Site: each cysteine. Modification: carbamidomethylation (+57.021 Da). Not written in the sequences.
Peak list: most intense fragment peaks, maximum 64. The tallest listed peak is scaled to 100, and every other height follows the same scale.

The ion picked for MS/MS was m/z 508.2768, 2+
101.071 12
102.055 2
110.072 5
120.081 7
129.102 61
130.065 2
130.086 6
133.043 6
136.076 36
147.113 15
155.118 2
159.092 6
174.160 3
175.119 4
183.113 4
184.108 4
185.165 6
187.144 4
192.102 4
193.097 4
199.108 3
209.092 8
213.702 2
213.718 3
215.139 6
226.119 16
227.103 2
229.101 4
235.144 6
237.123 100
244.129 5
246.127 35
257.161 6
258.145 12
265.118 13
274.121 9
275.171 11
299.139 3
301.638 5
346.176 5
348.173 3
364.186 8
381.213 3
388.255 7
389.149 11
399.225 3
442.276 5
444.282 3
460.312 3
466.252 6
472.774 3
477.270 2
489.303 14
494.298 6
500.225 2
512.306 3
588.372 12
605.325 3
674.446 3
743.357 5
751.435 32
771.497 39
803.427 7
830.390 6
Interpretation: TYYVTLQK - 99%
Chemical formula: C48H74N10O14; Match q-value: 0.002; Neutral mass: 1014.539 Da; Cleavage: one end was not made by the enzyme; Residues whose order the peaks leave open: T1-Y2
Peak assignments: 101.07 imm(Q), 129.10 y1-H2O, 130.09 y1-NH3, 136.08 imm(Y), 147.11 y1, 187.14 internal TL-CO, 215.14 internal TL, 237.12 a2, 257.16 y2-H2O, 258.15 y2-NH3, 265.12 b2, 275.17 y2, 346.18 internal YVT-H2O, 364.19 internal YVT, 388.26 y3, 477.27 internal YVTL, 489.30 y4, 588.37 y5, 751.44 y6

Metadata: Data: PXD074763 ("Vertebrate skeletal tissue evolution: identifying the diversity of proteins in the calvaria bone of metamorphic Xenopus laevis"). The sample originates from Xenopus laevis. Sample conditions: material: calvaria bone (frontoparietal); time: stage NF60 (metamorphic tadpole). Digested with trypsin. The mass spectrometer used for acquisition was Q Exactive HF-X. These are deconvoluted peaks, so an ion of higher charge, the precursor included, can appear at its 1+ m/z.